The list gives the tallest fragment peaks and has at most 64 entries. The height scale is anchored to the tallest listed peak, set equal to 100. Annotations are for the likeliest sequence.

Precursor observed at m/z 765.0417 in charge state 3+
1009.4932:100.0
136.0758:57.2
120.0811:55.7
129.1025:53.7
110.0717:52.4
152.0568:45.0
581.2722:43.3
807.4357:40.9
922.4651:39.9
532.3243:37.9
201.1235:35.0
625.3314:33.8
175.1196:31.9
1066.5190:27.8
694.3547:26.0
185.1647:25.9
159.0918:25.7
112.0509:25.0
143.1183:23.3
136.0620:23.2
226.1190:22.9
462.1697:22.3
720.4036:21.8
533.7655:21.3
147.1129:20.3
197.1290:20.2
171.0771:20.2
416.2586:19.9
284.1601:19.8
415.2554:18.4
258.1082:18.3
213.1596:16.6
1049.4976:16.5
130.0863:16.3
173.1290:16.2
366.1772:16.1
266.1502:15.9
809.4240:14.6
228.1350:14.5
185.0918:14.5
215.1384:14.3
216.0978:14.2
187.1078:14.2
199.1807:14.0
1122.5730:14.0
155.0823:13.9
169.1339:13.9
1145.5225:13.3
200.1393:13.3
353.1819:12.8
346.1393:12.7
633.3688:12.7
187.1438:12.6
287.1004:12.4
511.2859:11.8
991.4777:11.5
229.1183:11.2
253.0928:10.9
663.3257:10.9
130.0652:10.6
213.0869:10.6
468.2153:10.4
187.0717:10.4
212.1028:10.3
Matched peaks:
ion	m/z
y1	175.1196
y4	532.3243
y5	633.3688
y6	720.4036
y7	807.4357
y8	922.4651
y9	1009.4932
y10	1122.5730
b2	201.1235
y9-H2O	991.4777
a2	173.1290
immonium F	120.0811
Likeliest peptide: ISM[+57.0215]INNPSQEISDSSTPIFR - long shot / ISMINNPSQE[+57.0215]ISDSSTPIFR - long shot
Localization is not certain.

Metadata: Species: Mus musculus. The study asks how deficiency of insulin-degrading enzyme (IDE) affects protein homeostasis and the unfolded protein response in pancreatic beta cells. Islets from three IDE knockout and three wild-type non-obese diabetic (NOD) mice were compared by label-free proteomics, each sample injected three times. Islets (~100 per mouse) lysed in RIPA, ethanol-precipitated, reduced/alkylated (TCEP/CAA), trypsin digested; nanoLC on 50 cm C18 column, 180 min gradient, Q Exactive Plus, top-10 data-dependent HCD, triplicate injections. Recorded for this sample: strain: NOD; material: pancreatic islets. Proteins were digested with trypsin. Where isotope peaks gave a fragment's charge, it was converted to its singly charged m/z.